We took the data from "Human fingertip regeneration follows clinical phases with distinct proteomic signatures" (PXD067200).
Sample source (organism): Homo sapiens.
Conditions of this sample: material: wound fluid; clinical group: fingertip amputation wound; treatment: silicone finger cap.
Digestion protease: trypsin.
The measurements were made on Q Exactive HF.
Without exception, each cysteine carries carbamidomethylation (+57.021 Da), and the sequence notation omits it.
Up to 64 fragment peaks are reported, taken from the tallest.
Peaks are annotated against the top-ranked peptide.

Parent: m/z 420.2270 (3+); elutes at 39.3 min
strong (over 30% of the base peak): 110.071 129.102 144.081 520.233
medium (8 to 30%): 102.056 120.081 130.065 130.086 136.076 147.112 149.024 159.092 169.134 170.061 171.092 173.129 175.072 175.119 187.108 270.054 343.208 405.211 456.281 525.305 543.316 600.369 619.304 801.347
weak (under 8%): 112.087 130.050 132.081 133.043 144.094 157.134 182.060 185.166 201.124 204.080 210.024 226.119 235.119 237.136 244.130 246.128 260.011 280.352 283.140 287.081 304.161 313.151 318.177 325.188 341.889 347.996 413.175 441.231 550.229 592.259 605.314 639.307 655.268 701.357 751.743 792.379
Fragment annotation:
* 147.112 = y1
* 318.177 = y3
* 405.211 = y4
* 520.233 = y5
* 619.304 = y6
* 244.130 = b2
* 456.281 = b4
* 543.316 = b5
* 129.102 = y1-18
* 130.086 = y1-17
* 226.119 = b2-18
* 325.188 = b3-18
* 525.305 = b5-18
Call: DKVLSPVDSGNK
Conf.: 99%
Molecular formula: C53H91N15O20
Calculated mass: 1257.6565 Da
Mass error: +2.1 ppm
Share of listed intensity explained: 29%
Cleavages seen: 8 of 11
Species: Homo sapiens
Observed mass: 1257.659 Da